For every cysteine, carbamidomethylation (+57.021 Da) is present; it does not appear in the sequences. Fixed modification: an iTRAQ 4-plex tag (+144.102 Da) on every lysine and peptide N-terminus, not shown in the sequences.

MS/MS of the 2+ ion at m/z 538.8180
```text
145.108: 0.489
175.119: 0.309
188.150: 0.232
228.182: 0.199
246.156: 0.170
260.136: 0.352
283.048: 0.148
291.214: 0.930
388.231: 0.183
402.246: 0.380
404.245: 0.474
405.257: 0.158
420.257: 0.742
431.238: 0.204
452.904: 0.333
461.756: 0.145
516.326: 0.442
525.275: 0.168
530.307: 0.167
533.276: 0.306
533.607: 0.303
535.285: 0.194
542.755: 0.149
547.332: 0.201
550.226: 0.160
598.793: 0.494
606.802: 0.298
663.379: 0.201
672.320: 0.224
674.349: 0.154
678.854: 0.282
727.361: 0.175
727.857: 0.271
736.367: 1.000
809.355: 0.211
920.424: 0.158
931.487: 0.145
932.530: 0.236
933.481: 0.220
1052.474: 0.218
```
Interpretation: TANVAANK
Reliability: 0.99
Formula: C40[13C]6H81N13[15N]2O14 | Monoisotopic mass: 1075.6229 Da | Mass error: -1.4 ppm | Bond coverage: 5 of 7 | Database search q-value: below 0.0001 | Species: Mus musculus | Precursor neutral mass: 1075.621 Da
Labelled peaks:
```text
145.108: 0.489 (intact tag)
175.119: 0.309 (unassigned)
188.150: 0.232 (unassigned)
228.182: 0.199 (unassigned)
246.156: 0.170 (b1)
260.136: 0.352 (unassigned)
283.048: 0.148 (unassigned)
291.214: 0.930 (y1)
388.231: 0.183 (y2-NH3)
402.246: 0.380 (unassigned)
404.245: 0.474 (unassigned)
405.257: 0.158 (y2)
420.257: 0.742 (unassigned)
431.238: 0.204 (b3)
452.904: 0.333 (unassigned)
461.756: 0.145 (unassigned)
516.326: 0.442 (unassigned)
525.275: 0.168 (unassigned)
530.307: 0.167 (b4)
533.276: 0.306 (unassigned)
533.607: 0.303 (unassigned)
535.285: 0.194 (unassigned)
542.755: 0.149 (unassigned)
547.332: 0.201 (y4)
550.226: 0.160 (unassigned)
598.793: 0.494 (unassigned)
606.802: 0.298 (unassigned)
663.379: 0.201 (unassigned)
672.320: 0.224 (unassigned)
674.349: 0.154 (unassigned)
678.854: 0.282 (unassigned)
727.361: 0.175 (unassigned)
727.857: 0.271 (unassigned)
736.367: 1.000 (unassigned)
809.355: 0.211 (unassigned)
920.424: 0.158 (unassigned)
931.487: 0.145 (unassigned)
932.530: 0.236 (unassigned)
933.481: 0.220 (unassigned)
1052.474: 0.218 (unassigned)
```

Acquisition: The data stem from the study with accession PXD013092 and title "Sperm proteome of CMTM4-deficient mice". Organism of origin: Mus musculus. Conditions of this sample: material: sperm; itraq mix: Cmtm4 knockout and wild type. The protease here was trypsin. Source instrument: Q Exactive.